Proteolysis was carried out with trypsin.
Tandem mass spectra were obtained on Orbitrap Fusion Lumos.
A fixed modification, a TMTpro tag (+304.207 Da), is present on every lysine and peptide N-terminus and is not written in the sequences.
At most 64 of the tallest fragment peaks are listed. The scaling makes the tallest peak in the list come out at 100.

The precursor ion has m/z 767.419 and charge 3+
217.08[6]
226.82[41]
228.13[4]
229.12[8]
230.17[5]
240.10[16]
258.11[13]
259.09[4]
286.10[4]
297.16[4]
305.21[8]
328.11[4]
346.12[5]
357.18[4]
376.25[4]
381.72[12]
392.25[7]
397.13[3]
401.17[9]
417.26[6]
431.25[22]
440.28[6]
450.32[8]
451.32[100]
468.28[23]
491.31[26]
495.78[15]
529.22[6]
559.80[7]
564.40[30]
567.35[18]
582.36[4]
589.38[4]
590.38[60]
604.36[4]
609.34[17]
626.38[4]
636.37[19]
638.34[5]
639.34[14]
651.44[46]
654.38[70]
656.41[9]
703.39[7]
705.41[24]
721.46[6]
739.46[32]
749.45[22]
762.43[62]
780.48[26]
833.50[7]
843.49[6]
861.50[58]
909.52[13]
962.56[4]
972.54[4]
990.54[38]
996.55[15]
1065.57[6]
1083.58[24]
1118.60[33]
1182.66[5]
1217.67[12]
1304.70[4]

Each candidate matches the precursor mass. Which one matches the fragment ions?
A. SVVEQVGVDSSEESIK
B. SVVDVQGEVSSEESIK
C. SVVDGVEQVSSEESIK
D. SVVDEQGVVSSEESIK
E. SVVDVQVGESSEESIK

(C)

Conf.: near certain, 99%
Matched peaks:
m/z 217.08: int(SE)
m/z 228.13: int(QV)
m/z 229.12: int(VE)
m/z 240.10: int(EQ-H2O)
m/z 258.11: int(EQ)
m/z 259.09: int(EE)
m/z 305.21: whole tag
m/z 328.11: int(SEE-H2O)
m/z 346.12: int(SEE)
m/z 357.18: int(VEQ)
m/z 392.25: b1
m/z 401.17: int(DGVE)
m/z 451.32: y1
m/z 491.31: b2
m/z 564.40: y2
m/z 590.38: b3
m/z 651.44: y3
m/z 705.41: b4
m/z 762.43: b5
m/z 780.48: y4
m/z 833.50: a6
m/z 843.49: b6-H2O
m/z 861.50: b6
m/z 909.52: y5
m/z 972.54: b7-H2O
m/z 990.54: b7
m/z 996.55: y6
m/z 1065.57: y7-H2O
m/z 1083.58: y7
m/z 1118.60: b8
m/z 1182.66: y8
m/z 1217.67: b9
m/z 1304.70: b10